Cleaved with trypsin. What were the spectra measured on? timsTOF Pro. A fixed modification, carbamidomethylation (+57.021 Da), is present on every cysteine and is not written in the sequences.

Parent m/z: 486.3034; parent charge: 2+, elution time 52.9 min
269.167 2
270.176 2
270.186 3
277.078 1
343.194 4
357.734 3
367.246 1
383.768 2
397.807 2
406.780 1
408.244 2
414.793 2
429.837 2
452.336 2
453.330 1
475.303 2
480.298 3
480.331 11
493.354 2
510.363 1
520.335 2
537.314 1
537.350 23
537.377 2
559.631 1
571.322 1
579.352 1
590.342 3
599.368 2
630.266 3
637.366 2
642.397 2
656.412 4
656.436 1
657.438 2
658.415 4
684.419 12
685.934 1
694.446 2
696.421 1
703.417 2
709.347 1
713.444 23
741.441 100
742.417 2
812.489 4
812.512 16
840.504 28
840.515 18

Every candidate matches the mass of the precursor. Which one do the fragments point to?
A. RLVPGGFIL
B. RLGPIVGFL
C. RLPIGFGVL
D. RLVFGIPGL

The answer is C.

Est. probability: 0.98
Peak labels: 367.246 b3+, 452.336 a4+, 480.331 b4+, 537.350 b5+, 571.322 int(PIGFGV), 684.419 b6+, 713.444 a7+, 741.441 b7+, 812.512 a8+, 840.504 b8+